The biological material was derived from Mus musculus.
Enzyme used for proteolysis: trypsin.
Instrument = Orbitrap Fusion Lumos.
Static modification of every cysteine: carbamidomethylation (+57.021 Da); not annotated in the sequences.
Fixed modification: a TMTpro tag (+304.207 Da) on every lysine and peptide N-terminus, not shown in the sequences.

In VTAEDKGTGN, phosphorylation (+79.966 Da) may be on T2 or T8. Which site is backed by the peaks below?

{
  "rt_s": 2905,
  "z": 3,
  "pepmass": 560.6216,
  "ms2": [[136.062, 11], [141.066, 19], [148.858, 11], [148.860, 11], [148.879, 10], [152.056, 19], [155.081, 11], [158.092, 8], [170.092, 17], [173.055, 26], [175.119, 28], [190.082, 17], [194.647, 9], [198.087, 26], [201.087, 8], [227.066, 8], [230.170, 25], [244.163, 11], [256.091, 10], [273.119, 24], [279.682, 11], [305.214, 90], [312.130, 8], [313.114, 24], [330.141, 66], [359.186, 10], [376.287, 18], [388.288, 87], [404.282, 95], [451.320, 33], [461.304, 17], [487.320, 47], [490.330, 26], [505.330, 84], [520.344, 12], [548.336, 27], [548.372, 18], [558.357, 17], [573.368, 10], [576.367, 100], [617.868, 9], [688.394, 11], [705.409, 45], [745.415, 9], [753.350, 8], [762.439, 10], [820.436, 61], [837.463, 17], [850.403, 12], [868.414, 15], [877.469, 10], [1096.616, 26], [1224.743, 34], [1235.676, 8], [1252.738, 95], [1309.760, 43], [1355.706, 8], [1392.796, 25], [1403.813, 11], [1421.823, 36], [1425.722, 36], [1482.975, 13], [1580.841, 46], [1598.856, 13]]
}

Checked against b_2 at 505.330, b_3 at 576.367 and b_6 at 1252.738: T8 fits, no fit for T2. VTAEDKGT[+79.9663]GN, modified at T8.

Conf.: secure
Peak identities: 190.082 y_2 | 404.282 b_1 | 505.330 b_2 | 576.367 b_3 | 705.409 b_4 | 820.436 b_5 | 1252.738 b_6 | 1309.760 b_7 | 173.055 y_2-NH3 | 273.119 y_3-H3PO4 | 330.141 y_4-H3PO4 | 762.439 y_5-H3PO4 | 877.469 y_6-H3PO4 | 487.320 b_2-H2O | 558.357 b_3-H2O | 617.868 b_6-H2O++ | 1392.796 b_8-H3PO4 | 376.287 a_1 | 548.372 a_3 | 1224.743 a_6 | 201.087 int AE | 490.330 int KG | 520.344 int DK-CO | 548.336 int DK | 305.214 tag ion